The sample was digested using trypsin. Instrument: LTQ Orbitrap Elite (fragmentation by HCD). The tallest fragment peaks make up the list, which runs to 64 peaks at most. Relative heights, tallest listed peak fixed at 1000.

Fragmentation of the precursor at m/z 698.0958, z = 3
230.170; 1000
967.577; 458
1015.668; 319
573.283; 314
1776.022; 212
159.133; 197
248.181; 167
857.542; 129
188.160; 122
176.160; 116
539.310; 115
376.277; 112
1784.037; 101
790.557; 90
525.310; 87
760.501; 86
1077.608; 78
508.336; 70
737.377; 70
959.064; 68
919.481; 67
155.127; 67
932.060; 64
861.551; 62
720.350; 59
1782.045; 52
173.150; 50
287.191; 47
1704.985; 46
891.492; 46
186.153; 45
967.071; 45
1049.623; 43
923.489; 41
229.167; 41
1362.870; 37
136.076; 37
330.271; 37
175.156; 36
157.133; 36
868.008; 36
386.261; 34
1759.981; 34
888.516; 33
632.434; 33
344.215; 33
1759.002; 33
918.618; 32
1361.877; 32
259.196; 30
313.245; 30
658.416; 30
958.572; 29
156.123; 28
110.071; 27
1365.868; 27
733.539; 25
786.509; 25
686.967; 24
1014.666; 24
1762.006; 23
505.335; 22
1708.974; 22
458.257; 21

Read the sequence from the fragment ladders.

The 3+ precursor ion, m/z 698.0958, has neutral mass 2091.266 Da.

In the y series, reading runs from the C-terminus and begins at water plus a proton (19.018):
y1 376.277: +357.259 = K(+229.16)
y2 733.539: +357.262 = K(+229.16)
y3 790.557: +57.018 = G
y4 918.618: +128.061 = Q
y5 1015.668: +97.050 = P
From the end of the y ladder to the whole peptide (MH+): 1076.60 = a gap, not read here

Start at 1.007 (a proton) and follow the b series from the N-terminus:
b1 287.191: +286.184 = G with the terminal +229.16
b2 344.215: +57.024 = G
b? 458.257: +114.042 = a mass that would fit N, or G + G
b? 573.283: +115.026 = D
b? 720.350: +147.067 = F
b? 1077.608: +357.258 = K(+229.16)

The steps fix [+229.1629]-GG[114.042 Da]DFK[+229.1629]PQGK[+229.1629]K[+229.1629], where a mass stands for residues that they leave open.

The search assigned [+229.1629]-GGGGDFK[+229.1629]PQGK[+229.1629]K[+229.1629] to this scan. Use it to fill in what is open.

GG weighs 114.043, for the gap of 114.042.
Whole peptide: calculated 2091.261 Da, measured 2091.266.

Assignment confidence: confident
Fragment annotation: 230.170 [cleaved tag], 259.196 [a1], 287.191 [b1], 344.215 [b2], 376.277 [y1], 458.257 [b4], 508.336 [y5 2+], 539.310 [b7 2+], 573.283 [b5], 686.967 [y6 2+], 720.350 [b6], 733.539 [y2], 760.501 [y7 2+], 790.557 [y3], 918.618 [y4], 1015.668 [y5], 1049.623 [a7], 1077.608 [b7]